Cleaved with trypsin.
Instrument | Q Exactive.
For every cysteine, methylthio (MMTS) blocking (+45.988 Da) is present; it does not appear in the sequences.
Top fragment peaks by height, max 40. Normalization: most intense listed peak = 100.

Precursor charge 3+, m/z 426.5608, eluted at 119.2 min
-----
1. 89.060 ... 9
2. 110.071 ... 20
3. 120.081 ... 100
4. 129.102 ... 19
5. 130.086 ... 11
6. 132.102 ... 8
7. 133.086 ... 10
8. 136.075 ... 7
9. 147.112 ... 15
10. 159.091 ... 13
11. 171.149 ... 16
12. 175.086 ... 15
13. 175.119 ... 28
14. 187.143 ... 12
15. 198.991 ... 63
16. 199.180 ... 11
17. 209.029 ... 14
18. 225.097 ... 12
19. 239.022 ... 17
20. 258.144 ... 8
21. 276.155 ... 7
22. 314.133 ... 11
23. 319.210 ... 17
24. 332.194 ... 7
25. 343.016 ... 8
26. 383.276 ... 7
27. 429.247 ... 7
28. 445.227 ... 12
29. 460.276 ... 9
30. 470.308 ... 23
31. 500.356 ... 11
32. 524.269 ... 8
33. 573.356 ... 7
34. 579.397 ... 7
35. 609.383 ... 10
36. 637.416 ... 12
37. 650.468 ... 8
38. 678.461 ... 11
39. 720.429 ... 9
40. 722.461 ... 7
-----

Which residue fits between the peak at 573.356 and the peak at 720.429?
The spacing of 147.073 matches phenylalanine (F), whose residue mass is 147.068.

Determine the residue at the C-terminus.
Lysine, symbol K.

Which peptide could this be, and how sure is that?
FWSHFLAIEK (99%)

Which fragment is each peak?
- 110.071: Imm-H
- 120.081: Imm-F
- 129.102: y1-H2O
- 130.086: y1-NH3
- 147.112: y1
- 159.091: Imm-W
- 258.144: y2-H2O
- 276.155: y2
- 332.194: internal FLA
- 429.247: y7²⁺
- 460.276: y4
- 573.356: y5
- 720.429: y6

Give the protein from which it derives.
Late endosome and vacuole interface protein 11 (ENV11, P53246), residues 89 to 98.

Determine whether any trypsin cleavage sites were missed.
None.